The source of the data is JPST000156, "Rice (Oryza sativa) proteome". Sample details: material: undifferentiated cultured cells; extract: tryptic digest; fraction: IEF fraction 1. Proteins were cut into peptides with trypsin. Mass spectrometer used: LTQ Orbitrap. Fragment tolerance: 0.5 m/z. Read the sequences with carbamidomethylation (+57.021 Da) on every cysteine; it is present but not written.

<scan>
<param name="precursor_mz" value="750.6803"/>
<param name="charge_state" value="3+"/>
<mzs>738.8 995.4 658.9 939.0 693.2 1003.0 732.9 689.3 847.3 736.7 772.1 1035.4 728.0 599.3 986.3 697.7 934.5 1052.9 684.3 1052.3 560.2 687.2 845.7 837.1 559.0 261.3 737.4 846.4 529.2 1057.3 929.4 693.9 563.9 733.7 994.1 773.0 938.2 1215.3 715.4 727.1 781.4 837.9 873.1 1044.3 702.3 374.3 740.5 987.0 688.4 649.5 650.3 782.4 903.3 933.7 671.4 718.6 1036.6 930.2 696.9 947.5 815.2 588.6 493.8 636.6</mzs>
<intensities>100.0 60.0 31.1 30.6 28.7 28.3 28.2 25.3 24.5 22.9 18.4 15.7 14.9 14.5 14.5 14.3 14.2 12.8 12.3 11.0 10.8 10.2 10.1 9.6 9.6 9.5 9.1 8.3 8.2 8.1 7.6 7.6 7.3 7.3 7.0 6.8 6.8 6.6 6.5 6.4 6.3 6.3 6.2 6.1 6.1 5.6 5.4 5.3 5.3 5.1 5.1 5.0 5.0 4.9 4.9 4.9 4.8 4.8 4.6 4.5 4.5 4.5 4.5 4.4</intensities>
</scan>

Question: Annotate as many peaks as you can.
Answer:
mz,ion
374.3,y(3) +LNK
560.2,y(5) +DA
689.3,y(6) +E
847.3,y(8) +SA
934.5,y(9) +S
1035.4,y(10) +T
846.4,y(17) 2+
947.5,y(19) 2+ +MA
687.2,b(6)
815.2,b(7) +Q
929.4,b(8) +N
986.3,b(9) +G
1057.3,b(10) +A
529.2,b(10) 2+
658.9,b(13) 2+ +SAT
702.3,b(14) 2+ +S
781.4,b(16) 2+ +SA
845.7,b(17) 2+ +E
903.3,b(18) 2+ +D
939.0,b(19) 2+ +A
995.4,b(20) 2+ +L
1052.9,b(21) 2+ +N
1003.0,y(20)-H2O 2+
563.9,b(11)-H2O 2+
599.3,b(12)-H2O 2+
693.2,b(14)-H2O 2+
736.7,b(15)-H2O 2+
1036.6,y(10) 13C

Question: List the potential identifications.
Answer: VQEMAQQNGASATSSAEDALNK
Confidence: very high

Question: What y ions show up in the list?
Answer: y3, y5, y6, y8, y9, y10, y17 and y19.

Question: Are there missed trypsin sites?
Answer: Missed cleavages: none.

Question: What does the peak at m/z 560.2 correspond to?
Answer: The annotation at m/z 560.2 is y(5), which stands for the last 5 residues (DALNK), charge 1+.

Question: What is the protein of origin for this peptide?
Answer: Monothiol glutaredoxin-S11 (GRXS11, Q0IWL9), residues 131 to 152 (other genes whose proteins hold it: 1).